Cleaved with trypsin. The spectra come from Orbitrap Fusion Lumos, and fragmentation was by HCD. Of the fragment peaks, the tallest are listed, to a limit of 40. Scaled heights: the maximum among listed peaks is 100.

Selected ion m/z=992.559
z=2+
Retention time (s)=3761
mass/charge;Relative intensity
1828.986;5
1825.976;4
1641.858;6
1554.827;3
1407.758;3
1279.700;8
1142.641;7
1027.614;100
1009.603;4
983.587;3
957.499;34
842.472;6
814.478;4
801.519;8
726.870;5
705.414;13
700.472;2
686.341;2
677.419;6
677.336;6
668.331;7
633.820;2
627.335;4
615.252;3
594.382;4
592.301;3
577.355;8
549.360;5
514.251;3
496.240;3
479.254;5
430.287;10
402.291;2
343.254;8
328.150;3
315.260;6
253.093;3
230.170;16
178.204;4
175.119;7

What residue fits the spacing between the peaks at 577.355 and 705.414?
Observed difference: 128.059. Matching residue: glutamine (Q). Residue mass: 128.059.

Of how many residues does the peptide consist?
It contains 15 residues.

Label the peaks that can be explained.
  175.119 y1
  230.170 intact tag
  253.093 int(HD)
  315.260 a1
  328.150 int(PET)
  343.254 b1
  402.291 a2
  430.287 b2
  514.251 int(PETSV)
  549.360 a3
  577.355 b3
  592.301 b8++
  627.335 int(PETSVL)
  633.820 b9-H2O++
  677.336 b10-H2O++
  677.419 a4
  686.341 b10++
  700.472 y6
  705.414 b4
  726.870 b11-H2O++
  801.519 y7
  814.478 a5
  842.472 b5
  957.499 b6
  1009.603 y9-H2O
  1027.614 y9
  1142.641 y10
  1279.700 y11
  1407.758 y12
  1554.827 y13
  1641.858 y14

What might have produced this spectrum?
(+229.16)-LSFQHDPETSVLILR (confidence 0.99)